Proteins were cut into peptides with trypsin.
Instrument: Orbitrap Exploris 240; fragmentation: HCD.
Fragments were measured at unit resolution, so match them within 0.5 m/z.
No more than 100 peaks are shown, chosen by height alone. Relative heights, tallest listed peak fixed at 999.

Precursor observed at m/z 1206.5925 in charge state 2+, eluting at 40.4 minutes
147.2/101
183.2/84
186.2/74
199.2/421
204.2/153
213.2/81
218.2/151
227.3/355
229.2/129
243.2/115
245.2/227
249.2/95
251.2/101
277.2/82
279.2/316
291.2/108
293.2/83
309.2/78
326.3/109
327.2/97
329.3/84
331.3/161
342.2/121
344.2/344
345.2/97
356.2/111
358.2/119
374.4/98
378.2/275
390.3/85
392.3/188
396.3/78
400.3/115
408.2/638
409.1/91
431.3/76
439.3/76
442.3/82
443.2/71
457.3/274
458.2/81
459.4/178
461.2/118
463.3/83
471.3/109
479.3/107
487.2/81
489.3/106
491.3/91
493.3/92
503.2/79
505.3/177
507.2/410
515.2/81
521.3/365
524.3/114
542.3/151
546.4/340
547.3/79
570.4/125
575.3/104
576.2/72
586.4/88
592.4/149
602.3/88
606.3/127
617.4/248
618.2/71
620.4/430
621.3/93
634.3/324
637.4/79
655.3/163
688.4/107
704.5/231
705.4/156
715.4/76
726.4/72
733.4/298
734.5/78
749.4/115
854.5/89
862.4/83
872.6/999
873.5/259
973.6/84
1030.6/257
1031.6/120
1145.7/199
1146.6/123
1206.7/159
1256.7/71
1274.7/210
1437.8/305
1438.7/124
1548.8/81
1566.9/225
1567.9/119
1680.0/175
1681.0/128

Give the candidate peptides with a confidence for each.
IIYDEVIEYEDGTPASASQLAK
Estimated confidence: 0.99
Other possibilities: none

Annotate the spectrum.
872.6 is y9; 199.2 is a2; 227.3 is b2; 546.4 is y5; 634.3 is b5; 1437.8 is y14; 733.4 is b6; 873.5 is y9 iso1; 1030.6 is y11; 617.4 is y6; 704.5 is y7; 1566.9 is y15; 1274.7 is y13; 1145.7 is y12; 459.4 is y4; 505.3 is b4; 1680.0 is y16; 331.3 is y3; 218.2 is y2; 1681.0 is y16 iso1; 606.3 is a5; 1438.7 is y14 iso1; 1146.6 is y12 iso1; 1031.6 is y11 iso1; 1567.9 is y15 iso1; 147.2 is y1; 854.5 is y9-18; 390.3 is b3; 973.6 is y10; 1548.8 is y15-18; 547.3 is y5 iso1; 734.5 is b6 iso1; 715.4 is b6-18; 618.2 is y6 iso1; 1256.7 is y13-18

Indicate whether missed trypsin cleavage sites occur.
No site was missed.

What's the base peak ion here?
For m/z 872.6, the assignment is y9: the last 9 residues (PASASQLAK), charge 1+.

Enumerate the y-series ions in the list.
y1, y2, y3, y4, y5, y6, y7, y9, y10, y11, y12, y13, y14, y15 and y16.

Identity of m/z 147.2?
The peak at m/z 147.2 is y1: the last residue (K), charge 1+.